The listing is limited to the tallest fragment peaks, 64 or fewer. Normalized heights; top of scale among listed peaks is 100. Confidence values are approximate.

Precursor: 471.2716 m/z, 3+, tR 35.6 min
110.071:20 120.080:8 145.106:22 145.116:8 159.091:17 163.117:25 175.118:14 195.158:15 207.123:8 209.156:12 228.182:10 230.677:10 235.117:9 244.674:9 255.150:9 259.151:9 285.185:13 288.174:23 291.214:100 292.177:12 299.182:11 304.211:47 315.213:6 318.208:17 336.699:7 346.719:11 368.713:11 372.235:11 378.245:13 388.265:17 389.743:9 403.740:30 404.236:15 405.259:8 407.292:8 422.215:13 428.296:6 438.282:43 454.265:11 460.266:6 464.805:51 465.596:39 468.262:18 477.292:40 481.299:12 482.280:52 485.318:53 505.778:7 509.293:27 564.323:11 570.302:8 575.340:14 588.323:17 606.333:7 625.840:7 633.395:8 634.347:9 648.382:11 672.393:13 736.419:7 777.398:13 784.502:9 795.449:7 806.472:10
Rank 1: [+144.1021]-K[+144.1021]AFGNEWK[+144.1021]
Conf.: 99%
Alternatives: n/a
PTMs: an iTRAQ 4-plex tag on the N-terminus, an iTRAQ 4-plex tag on K1 and an iTRAQ 4-plex tag on K8
Calculated mass: 1410.7985 Da
Matched intensity: 36%
From protein: Tubulin-specific chaperone E (TBCE, Q15813)
Position in protein: 387-394
Species: Homo sapiens
Precursor neutral mass: 1410.793 Da
Residues the ladder does not order: none
Peak labels: imm. F = 120.080 | tag ion = 145.106 | imm. W = 159.091 | b1++ = 209.156 | b2++ = 244.674 | y1+ = 291.214 | b3++ = 318.208 | b4++ = 346.719 | b5++ = 403.740 | b5++ 13C = 404.236 | y2-NH3+ = 460.266 | p-NH3+++ = 465.596 | b6++ = 468.262 | y2+ = 477.292 | y3-H2O+ = 588.323 | y3+ = 606.333 | y5+ = 777.398 | b5+ = 806.472

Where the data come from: Organism: Homo sapiens. Sample conditions: strain: HCT116; material: cells; health: colorectal cancer; itraq mix: metastatic clone (116, 117) vs non-metastatic parent clone (114, 115). Cleavage enzyme: trypsin. The experiment used LTQ Orbitrap Velos as its mass spectrometer.